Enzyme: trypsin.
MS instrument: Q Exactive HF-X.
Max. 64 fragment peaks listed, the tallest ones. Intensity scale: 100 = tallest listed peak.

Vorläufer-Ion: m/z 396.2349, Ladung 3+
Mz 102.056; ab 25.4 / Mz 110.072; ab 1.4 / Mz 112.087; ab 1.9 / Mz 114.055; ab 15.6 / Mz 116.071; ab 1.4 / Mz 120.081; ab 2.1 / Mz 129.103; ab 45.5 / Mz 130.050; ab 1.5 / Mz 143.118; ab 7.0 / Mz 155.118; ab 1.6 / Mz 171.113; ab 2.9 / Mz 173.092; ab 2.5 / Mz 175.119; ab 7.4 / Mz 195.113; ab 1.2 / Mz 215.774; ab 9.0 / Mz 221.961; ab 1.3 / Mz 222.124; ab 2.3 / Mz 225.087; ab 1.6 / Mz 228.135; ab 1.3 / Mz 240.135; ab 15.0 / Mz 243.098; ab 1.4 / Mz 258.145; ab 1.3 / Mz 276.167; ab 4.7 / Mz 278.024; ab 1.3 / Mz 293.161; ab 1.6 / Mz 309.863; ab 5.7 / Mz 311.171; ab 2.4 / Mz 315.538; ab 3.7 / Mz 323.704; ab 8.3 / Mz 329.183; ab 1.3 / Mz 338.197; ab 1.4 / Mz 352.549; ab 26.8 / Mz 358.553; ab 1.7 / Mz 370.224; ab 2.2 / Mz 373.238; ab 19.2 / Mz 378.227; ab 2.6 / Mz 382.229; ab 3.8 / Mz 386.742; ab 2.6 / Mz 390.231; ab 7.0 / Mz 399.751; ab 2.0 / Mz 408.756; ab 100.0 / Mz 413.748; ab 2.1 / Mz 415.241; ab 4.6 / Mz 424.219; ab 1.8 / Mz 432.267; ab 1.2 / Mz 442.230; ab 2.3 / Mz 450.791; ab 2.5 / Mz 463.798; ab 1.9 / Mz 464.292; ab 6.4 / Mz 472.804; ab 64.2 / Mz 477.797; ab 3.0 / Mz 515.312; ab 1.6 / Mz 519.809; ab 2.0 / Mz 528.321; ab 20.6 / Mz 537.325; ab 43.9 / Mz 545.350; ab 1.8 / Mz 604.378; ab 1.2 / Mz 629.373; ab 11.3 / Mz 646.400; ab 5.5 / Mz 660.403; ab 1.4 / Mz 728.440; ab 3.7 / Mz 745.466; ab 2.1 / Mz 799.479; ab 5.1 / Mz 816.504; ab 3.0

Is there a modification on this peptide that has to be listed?
Yes, list acetylation on the N-terminus.

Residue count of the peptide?
Residue count: 10.

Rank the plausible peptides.
1. [Acetyl]-AEKAVTIRTR | very strong

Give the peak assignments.
y(1) at 175.119; y(2) at 276.167; y(3) at 432.267; y(4) at 545.350; y(5) at 646.400; y(5)(2+) at 323.704; y(6) at 745.466; y(6)(2+) at 373.238; y(7) at 816.504; y(7)(2+) at 408.756; y(8)(2+) at 472.804; y(8)(3+) at 315.538; y(9)(2+) at 537.325; y(9)(3+) at 358.553; b(1) at 114.055; b(2) at 243.098; b(4) at 442.230; y(3)-NH3 at 415.241; y(4)-NH3 at 528.321; y(5)-NH3 at 629.373; y(6)-NH3 at 728.440; y(7)-NH3 at 799.479; y(7)-H2O(2+) at 399.751; y(8)-H2O(2+) at 463.798; y(8)-NH3(2+) at 464.292; b(2)-H2O at 225.087; b(4)-H2O at 424.219; precursor-H2O(3+) at 390.231; int(AV-CO) at 143.118; int(AV) at 171.113; int(EK-H2O) at 240.135; int(EK) at 258.145; int(EKA-H2O) at 311.171; int(EKA) at 329.183; imm. E at 102.056; imm. R-NH3 at 112.087